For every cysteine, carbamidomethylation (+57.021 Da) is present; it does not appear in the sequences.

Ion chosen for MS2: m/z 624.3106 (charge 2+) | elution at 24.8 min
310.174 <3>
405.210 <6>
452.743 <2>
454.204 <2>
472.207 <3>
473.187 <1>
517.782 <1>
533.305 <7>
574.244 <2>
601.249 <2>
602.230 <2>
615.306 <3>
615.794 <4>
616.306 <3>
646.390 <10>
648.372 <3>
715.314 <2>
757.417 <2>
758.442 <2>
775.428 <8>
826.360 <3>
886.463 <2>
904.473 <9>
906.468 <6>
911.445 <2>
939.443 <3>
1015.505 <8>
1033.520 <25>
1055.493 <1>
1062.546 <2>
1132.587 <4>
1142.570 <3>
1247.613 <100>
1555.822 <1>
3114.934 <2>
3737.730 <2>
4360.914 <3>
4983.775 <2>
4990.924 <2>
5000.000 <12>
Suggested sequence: DIDEELKTER
Match confidence: favoured
Precursor neutral mass: 1246.607 Da
Annotation: y3 = 405.210, y7++ = 452.743, b4 = 473.187, y4 = 533.305, b5 = 602.230, prec-H2O++ = 615.306, prec-NH3++ = 615.794, y5 = 646.390, b6 = 715.314, y6-H2O = 757.417, y6 = 775.428, y7-H2O = 886.463, y7 = 904.473, b9-H2O = 1055.493, y9 = 1132.587, prec = 1247.613

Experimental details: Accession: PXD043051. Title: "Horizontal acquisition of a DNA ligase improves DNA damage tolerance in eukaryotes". The origin of the sample is Adineta vaga. Peptides were generated by digestion with trypsin. Instrument of acquisition: timsTOF Pro.